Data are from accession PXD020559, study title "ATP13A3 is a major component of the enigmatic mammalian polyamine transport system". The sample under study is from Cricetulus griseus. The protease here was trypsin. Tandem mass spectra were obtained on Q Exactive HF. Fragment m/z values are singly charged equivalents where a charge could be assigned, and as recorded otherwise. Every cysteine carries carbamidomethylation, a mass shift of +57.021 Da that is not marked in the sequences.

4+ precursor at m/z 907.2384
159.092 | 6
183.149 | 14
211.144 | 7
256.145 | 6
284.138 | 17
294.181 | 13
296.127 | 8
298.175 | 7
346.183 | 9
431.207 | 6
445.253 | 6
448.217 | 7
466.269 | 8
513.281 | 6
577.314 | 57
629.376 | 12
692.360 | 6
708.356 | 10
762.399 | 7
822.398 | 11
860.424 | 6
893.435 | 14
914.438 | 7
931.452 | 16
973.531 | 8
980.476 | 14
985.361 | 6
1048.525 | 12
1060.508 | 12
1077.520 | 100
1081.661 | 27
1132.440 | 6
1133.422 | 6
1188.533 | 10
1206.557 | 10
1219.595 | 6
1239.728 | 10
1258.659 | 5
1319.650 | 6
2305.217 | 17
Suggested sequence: LVGGADLMLPGVVVPPTGLPEVQQGDLCAIALVGNR, probability 60%
Interpreted peaks:
y3 +GNR 346.183
y4 +V 445.253
y6 +AL 629.376
y9 +CAI 973.531
y12 +GDL 1258.659
y22 2305.217